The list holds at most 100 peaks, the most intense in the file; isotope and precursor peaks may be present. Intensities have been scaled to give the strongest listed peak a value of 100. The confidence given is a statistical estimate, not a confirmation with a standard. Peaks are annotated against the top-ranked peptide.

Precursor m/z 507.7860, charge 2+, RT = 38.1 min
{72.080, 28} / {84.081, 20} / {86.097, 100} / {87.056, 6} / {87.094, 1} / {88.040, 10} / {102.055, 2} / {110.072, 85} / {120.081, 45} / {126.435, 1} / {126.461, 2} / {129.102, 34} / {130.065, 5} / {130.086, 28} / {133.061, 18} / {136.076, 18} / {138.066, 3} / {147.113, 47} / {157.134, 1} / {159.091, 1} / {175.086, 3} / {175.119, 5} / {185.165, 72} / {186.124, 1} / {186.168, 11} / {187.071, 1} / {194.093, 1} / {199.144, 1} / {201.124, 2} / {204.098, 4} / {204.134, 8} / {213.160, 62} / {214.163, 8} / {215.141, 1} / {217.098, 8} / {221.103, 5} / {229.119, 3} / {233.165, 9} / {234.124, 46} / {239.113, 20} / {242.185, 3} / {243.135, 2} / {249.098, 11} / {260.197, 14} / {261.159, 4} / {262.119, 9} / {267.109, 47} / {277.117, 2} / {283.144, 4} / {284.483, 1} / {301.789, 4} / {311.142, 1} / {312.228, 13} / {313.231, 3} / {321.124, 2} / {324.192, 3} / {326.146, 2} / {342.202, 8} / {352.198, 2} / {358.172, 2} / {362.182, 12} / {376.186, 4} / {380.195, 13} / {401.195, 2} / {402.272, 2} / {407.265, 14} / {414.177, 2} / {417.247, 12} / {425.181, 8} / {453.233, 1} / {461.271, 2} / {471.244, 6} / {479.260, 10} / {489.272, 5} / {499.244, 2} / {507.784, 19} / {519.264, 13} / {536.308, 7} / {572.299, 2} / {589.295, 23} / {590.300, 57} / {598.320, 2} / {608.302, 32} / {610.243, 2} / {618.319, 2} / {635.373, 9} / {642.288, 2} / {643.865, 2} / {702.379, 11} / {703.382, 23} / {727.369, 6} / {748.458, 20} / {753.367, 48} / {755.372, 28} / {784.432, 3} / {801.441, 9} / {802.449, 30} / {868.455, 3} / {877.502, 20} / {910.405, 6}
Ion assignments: immonium L/I at 86.097 | immonium H at 110.072 | int(IV-CO) at 185.165 | int(IV) at 213.160 | y1 at 147.113 | b2 at 267.109 | immonium F at 120.081 | y1-H2O at 129.102 | b5 at 608.302 | y1-NH3 at 130.086 | immonium V at 72.080 | b6 at 755.372 | immonium K-NH3 at 84.081 | a2 at 239.113 | y7 at 877.502 | y6 at 748.458 | precursor^2 at 507.784 | y2 at 260.197 | y3 at 407.265 | b3 at 380.195 | b3-H2O at 362.182 | b2-H2O at 249.098 | int(IV-CO)+i at 186.168 | b4 at 479.260 | int(FL-CO) at 233.165 | y5 at 635.373 | int(EIV) at 342.202 | int(IV)+i at 214.163 | y4 at 536.308 | int(EIVE) at 471.244 | int(IVEF) at 489.272 | int(FL) at 261.159 | int(VEF) at 376.186 | b7 at 868.455 | int(VE) at 229.119 | int(EIV-H2O) at 324.192 | y2-H2O at 242.185 | int(EI) at 243.135 | immonium E at 102.055 | a3 at 352.198 | int(EF) at 277.117 | int(VE-CO) at 201.124 | int(EI-CO) at 215.141
Candidate peptides:
1. HEIVEFLK (99%)
PTMs: none; Formula: C48H75N11O13; Error: +2.8 ppm; Explained intensity: 65%; Bonds covered: 7 of 7; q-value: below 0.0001; Species: Sordaria macrospora; Measured neutral mass: 1013.557 Da
Probable second peptide in the scan: NFYATGWR/2 at m/z 507.74, with y1 at 175.119 | b2 at 262.119 | b3 at 425.181 | y4 at 519.264 | y5 at 590.300 | y6 at 753.367

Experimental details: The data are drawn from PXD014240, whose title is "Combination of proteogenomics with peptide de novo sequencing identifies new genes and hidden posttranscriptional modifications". The sample analysed here came from Sordaria macrospora. Experimental condition: strain: R19027 (wild type); genotype: wild type; genome: PRJNA391581; material: mycelium; time: 7 days; medium: BMM liquid medium; method: trypsin digestion, pH 8. The proteins had been digested by trypsin.